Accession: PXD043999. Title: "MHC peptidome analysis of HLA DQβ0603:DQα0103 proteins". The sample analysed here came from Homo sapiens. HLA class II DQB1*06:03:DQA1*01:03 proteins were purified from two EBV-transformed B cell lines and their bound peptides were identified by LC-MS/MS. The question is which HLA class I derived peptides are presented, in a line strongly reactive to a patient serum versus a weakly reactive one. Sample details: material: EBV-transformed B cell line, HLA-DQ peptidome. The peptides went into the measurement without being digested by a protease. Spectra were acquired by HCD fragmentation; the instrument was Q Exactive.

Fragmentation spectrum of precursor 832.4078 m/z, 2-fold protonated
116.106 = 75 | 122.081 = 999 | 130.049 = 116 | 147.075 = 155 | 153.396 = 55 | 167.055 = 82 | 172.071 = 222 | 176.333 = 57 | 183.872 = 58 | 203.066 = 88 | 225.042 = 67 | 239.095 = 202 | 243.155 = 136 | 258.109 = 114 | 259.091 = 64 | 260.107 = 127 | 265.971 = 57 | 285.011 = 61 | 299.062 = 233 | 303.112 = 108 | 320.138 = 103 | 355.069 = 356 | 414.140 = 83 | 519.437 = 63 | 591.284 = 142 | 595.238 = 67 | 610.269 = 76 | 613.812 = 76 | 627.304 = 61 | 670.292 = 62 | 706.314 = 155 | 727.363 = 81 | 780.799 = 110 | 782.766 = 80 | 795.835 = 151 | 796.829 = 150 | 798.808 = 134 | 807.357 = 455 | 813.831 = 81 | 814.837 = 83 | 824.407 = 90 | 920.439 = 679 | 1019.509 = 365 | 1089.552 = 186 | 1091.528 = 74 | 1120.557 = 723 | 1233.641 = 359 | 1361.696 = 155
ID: GNMQLTVLTDRSQGGS
Confidence in the match: 99%
Competing matches: nothing close
Modified residues: none | Molecular formula: C66H114N22O26S | Monoisotopic mass: 1662.7995 Da | Intensity explained: 43% | Backbone bonds with an ion: 9 of 15 | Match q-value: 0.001 | Protein: Lysosomal alpha-mannosidase (MAN2B1, O00754) | Protein's organism: Homo sapiens | Measured neutral mass: 1662.801 Da
Assignments: 172.071 = b2; 260.107 = internal-MQ; 303.112 = b3; 414.140 = b4-NH3; 591.284 = y6; 706.314 = y7; 807.357 = y8; 920.439 = y9; 1019.509 = y10; 1120.557 = y11; 1233.641 = y12; 1361.696 = y13